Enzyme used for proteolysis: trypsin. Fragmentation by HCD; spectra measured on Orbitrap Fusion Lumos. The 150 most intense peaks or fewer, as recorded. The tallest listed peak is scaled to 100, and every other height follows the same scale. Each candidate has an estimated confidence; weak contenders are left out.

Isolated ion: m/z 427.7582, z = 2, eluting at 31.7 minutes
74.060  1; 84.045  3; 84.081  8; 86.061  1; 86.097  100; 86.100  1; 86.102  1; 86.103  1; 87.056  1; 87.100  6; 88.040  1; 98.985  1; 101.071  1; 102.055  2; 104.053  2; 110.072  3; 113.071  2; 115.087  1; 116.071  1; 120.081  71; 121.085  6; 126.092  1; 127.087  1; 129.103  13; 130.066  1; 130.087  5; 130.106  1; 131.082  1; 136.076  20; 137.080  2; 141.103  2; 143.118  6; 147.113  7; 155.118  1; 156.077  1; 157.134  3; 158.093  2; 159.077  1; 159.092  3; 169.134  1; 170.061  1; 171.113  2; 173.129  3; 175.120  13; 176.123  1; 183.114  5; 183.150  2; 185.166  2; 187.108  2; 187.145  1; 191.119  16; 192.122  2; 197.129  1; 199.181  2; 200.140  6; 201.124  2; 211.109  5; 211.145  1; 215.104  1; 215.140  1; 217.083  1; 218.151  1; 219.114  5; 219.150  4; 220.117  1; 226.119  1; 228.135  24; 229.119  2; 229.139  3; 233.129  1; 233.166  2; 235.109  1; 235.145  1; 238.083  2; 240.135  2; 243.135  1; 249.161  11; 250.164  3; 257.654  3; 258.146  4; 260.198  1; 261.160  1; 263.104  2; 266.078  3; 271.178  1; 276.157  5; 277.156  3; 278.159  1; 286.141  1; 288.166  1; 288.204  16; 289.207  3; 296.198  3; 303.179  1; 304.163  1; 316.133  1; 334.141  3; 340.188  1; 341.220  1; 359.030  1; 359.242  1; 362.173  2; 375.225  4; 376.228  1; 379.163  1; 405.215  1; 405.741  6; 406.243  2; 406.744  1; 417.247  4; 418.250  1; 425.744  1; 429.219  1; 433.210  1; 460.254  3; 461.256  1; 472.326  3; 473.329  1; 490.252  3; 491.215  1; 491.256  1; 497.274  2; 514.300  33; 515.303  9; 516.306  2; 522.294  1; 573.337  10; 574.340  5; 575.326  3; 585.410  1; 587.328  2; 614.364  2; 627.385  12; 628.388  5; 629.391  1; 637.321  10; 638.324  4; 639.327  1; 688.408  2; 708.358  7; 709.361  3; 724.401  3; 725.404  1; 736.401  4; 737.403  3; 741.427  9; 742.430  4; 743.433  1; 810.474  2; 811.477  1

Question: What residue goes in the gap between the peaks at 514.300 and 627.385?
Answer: The gap amounts to 113.085; the matching residue is leucine or isoleucine (L/I) at residue mass 113.084.

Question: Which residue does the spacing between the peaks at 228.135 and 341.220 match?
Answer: Subtraction gives 113.085, which matches the residue mass of leucine or isoleucine (L/I) (113.084).

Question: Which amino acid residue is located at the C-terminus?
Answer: R = arginine.

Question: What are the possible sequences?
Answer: INLPLER
Confidence: 98%

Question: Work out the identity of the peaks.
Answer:
- immonium E-H2O, 84.045
- immonium L/I, 86.097
- immonium N, 87.056
- immonium E, 102.055
- y1-NH3, 158.093
- y1, 175.120
- y1 M+1, 176.123
- a2, 200.140
- b2-NH3, 211.109
- b2, 228.135
- b2 M+1, 229.139
- y4(2+), 257.654
- y2, 304.163
- internal-PLE, 340.188
- b3, 341.220
- y3, 417.247
- y3 M+1, 418.250
- y4-NH3, 497.274
- y4, 514.300
- y4 M+1, 515.303
- y4 M+2, 516.306
- y5, 627.385
- y5 M+1, 628.388
- y5 M+2, 629.391
- y6-NH3, 724.401
- y6-NH3 M+1, 725.404
- y6, 741.427
- y6 M+1, 742.430
- y6 M+2, 743.433

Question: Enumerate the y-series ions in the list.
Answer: y1, y2, y3, y4, y5 and y6.

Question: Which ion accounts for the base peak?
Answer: The identity of the m/z 86.097 peak is immonium L/I: the immonium ion of leucine or isoleucine.

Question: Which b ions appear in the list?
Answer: b2 and b3.

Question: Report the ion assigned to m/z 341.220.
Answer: At m/z 341.220 the ion is b3, which denotes the first 3 residues (INL), charge 1+.